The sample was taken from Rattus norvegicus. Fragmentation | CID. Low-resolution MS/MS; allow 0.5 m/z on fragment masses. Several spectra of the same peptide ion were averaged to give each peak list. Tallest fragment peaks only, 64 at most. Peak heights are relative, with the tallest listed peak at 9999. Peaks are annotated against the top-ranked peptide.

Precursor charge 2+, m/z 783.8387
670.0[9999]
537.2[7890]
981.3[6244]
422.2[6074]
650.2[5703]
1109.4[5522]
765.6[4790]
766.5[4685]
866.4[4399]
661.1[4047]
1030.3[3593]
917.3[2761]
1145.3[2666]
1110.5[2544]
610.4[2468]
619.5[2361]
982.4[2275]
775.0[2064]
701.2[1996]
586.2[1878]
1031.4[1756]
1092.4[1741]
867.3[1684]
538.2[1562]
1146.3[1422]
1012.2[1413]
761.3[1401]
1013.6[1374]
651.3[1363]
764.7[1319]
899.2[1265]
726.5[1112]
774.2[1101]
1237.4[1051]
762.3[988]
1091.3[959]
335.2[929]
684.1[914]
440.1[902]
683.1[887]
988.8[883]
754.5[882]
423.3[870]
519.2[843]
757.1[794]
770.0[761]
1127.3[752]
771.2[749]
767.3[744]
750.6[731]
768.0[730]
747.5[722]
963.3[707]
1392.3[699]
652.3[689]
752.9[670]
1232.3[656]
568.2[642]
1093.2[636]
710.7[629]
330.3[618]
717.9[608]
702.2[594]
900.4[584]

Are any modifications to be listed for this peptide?
Yes; carbamidomethylation on C12.

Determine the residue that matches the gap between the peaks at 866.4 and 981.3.
The match is aspartate (D): gap 114.9, residue mass 115.0.

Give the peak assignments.
y2 335.2, y3 422.2, y3 isotope 423.3, b4-H2O 440.1, y4-H2O 519.2, y4 537.2, y4 isotope 538.2, b5-H2O 568.2, b5 586.2, y10++ 619.5, y5 650.2, y5 isotope 651.3, y11++ 670.0, b6 701.2, b6 isotope 702.2, y12++ 726.5, y6-H2O 761.3, prec-H2O++ 775.0, y7 866.4, y7 isotope 867.3, b8-H2O 899.2, b8 917.3, y8-H2O 963.3, y8 981.3, y8 isotope 982.4, b9 1030.3, b9 isotope 1031.4, y9-H2O 1091.3, y9-NH3 1092.4, y9 1109.4, y9 isotope 1110.5, b10-H2O 1127.3, b10 1145.3, b10 isotope 1146.3, y10 1237.4

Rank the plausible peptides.
DLTQQDSELDSC[Carbamidomethyl]R
ID confidence: firm, 99%

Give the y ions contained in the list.
y2, y3, y4, y5, y7, y8, y9, y10, y11 and y12.

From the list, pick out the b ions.
b5, b6, b8, b9 and b10.

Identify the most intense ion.
At m/z 670.0: y11++, corresponding to the last 11 residues (TQQDSELDSCR), charge 2+.

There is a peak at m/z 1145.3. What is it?
The signal at m/z 1145.3 is annotated b10: the first 10 residues (DLTQQDSELD), charge 1+.